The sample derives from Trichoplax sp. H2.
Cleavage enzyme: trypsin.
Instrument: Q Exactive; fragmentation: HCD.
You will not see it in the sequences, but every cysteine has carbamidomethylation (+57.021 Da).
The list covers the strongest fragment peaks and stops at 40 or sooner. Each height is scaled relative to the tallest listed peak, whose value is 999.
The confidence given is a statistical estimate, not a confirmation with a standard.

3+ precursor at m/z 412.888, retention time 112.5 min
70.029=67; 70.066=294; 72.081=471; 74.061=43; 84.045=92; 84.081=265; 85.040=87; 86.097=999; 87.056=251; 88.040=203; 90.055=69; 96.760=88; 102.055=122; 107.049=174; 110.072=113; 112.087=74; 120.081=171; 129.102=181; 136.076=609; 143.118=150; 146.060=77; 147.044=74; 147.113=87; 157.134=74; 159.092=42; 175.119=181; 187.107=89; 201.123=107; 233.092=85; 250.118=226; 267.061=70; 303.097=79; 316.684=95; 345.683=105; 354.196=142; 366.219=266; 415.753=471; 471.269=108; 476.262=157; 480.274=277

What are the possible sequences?
NYEVVRPFGR [99%]

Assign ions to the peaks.
70.066 = immonium P | 72.081 = immonium V | 84.045 = immonium E-H2O | 87.056 = a1 | 102.055 = immonium E | 112.087 = immonium R-NH3 | 120.081 = immonium F | 136.076 = immonium Y | 175.119 = y1 | 250.118 = a2 | 316.684 = y5^2+ | 366.219 = y6^2+ | 415.753 = y7^2+ | 471.269 = y8-H2O^2+ | 476.262 = y4 | 480.274 = y8^2+

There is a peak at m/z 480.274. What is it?
m/z 480.274, ion y8^2+, the last 8 residues (EVVRPFGR), charge 2+.

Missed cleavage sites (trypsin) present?
Missed cleavages: none.

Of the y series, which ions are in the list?
y1, y4, y5, y6, y7 and y8.